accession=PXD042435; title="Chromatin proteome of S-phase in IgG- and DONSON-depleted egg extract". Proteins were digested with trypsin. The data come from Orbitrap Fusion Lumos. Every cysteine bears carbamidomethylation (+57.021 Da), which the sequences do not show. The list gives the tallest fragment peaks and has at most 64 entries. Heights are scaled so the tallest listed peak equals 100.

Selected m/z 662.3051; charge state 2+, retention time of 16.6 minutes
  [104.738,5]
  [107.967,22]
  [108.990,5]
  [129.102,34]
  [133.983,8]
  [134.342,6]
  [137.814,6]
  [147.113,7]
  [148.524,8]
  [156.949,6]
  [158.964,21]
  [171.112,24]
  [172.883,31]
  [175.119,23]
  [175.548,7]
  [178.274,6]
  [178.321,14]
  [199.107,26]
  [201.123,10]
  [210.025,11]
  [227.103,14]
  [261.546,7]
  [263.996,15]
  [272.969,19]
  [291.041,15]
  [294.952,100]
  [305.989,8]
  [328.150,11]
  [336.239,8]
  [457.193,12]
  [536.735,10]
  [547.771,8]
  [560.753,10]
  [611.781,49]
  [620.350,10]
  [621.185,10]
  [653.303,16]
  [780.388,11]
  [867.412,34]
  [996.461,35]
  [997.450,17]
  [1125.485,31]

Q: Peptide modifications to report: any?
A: No modification to report.

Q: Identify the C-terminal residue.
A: Arginine (R)

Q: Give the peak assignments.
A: 171.112: a2, 175.119: y1, 199.107: b2, 328.150: b3, 457.193: b4, 611.781: y10^2, 620.350: y5, 653.303: prec-H2O^2, 780.388: y6, 867.412: y7, 996.461: y8, 1125.485: y9

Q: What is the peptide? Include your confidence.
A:
1. TPEESCAQVFR (prob. 0.99)